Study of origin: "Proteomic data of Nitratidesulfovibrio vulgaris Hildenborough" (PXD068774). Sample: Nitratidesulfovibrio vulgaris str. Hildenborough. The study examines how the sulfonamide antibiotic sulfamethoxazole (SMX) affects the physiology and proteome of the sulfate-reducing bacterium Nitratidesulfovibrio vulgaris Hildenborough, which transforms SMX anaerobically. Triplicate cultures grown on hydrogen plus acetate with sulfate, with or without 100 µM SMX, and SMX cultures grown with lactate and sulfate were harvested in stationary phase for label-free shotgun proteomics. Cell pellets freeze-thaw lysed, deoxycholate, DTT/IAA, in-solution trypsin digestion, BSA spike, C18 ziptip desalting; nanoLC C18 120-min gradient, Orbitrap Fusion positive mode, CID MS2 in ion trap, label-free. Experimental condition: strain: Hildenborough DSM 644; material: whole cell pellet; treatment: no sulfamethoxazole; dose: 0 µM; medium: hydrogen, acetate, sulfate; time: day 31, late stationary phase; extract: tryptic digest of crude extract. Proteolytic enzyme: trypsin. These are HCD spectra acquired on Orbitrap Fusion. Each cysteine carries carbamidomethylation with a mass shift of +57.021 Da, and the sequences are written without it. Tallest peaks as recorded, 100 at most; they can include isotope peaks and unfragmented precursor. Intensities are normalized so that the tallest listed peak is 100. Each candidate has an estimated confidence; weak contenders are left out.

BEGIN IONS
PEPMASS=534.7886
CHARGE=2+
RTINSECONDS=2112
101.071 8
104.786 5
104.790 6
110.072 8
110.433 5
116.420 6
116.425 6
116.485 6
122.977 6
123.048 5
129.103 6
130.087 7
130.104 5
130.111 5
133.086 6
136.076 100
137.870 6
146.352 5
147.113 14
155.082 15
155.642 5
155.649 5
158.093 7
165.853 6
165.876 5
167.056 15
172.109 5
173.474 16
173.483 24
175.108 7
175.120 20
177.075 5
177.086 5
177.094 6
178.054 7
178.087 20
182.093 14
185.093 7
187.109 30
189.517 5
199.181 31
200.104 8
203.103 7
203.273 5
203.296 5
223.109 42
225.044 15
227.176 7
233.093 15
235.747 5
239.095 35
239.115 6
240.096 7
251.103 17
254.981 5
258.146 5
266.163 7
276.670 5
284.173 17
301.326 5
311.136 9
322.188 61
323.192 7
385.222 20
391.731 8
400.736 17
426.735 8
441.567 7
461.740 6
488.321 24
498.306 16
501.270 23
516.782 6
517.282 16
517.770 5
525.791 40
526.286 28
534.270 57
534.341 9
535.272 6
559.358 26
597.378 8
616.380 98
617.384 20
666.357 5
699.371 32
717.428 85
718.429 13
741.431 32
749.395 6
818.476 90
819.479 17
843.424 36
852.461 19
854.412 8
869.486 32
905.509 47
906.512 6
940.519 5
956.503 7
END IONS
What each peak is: 136.076 = Y immonium, 616.380 = y6, 818.476 = y8, 717.428 = y7, 905.509 = y9, 223.109 = a2, 199.181 = int LI-CO, 559.358 = y5, 488.321 = y4, 617.384 = y6 13C, 175.120 = y1, 251.103 = b2, 400.736 = y8-H2O 2+, 819.479 = y8 13C, 233.093 = b2-H2O, 718.429 = y7 13C, 227.176 = int LI, 185.093 = int TT-H2O, 158.093 = y1-NH3, 203.103 = int TT, 175.108 = int TT-CO, 906.512 = y9 13C
Peptide: YSTTGASLIR - 99%
Share of listed intensity explained: 42%; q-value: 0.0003; Organism: Nitratidesulfovibrio vulgaris; Measured neutral mass: 1067.563 Da
Likely interfering peptide: QAQGSVLTHK [z=2] - 147.113 = y1, 200.104 = b2, 284.173 = y2, 385.222 = y3, 498.306 = y4, 597.378 = y5, 741.431 = y7, 869.486 = y8, 940.519 = y9